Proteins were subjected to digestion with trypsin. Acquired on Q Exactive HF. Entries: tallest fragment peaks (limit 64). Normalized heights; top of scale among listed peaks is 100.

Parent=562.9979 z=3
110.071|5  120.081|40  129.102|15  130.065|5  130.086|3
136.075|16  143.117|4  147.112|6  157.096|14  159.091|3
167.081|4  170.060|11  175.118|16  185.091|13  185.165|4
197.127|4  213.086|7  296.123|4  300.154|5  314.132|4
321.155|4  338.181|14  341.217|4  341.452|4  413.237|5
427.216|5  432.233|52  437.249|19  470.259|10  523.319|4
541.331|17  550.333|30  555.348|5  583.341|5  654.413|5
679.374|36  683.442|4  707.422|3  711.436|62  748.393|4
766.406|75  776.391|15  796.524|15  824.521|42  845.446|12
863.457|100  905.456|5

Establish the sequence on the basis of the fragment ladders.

The precursor ion (m/z 562.9979, charge 3+) has a neutral mass of 1685.972 Da.

y series from the C-terminal end, starting value H2O + H+ (19.018):
y1 175.118: +156.100 = R
y2 338.181: +163.063 = Y
y3 437.249: +99.068 = V
y4 550.333: +113.084 = L/I
y5 679.374: +129.041 = E
y6 766.406: +87.032 = S
y7 863.457: +97.051 = P
MH+ exceeds the last y ion by 823.52, corresponding to a stretch of undetermined residues

For the b series, read from the N-terminus and start from a proton (1.007):
b ion 541.331: +540.324 = a stretch of undetermined residues
b ion 654.413: +113.082 = L/I
b ion 711.436: +57.023 = G
b ion 824.521: +113.085 = L/I

These singly charged ions give only part of the sequence: [gap 540.324]LGLPSELVYR. Each L may be isoleucine.

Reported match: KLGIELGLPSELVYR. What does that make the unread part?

540.324: KLGIE, 540.327 by calculation
Whole peptide: calculated 1685.972 Da, measured 1685.972.

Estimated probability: 0.99
Fragment annotation:
- y1+, 175.12
- y2+, 338.18
- y3+, 437.25
- y4+, 550.33
- y5+, 679.37
- y6+, 766.41
- y7+, 863.46
- y7++, 432.23
- b5+, 541.33
- b6+, 654.41
- b7+, 711.44
- b8+, 824.52
- y2-NH3+, 321.16
- y6-H2O+, 748.39
- y7-H2O+, 845.45
- b5-H2O+, 523.32
- a7+, 683.44
- a8+, 796.52
- int(PS-CO), 157.10
- int(PS-H2O), 167.08
- int(PS), 185.09
- int(PSE-H2O), 296.12
- int(GIE), 300.15
- int(PSE), 314.13
- int(LGIE), 413.24
- int(LPSE), 427.22
- imm. Y, 136.08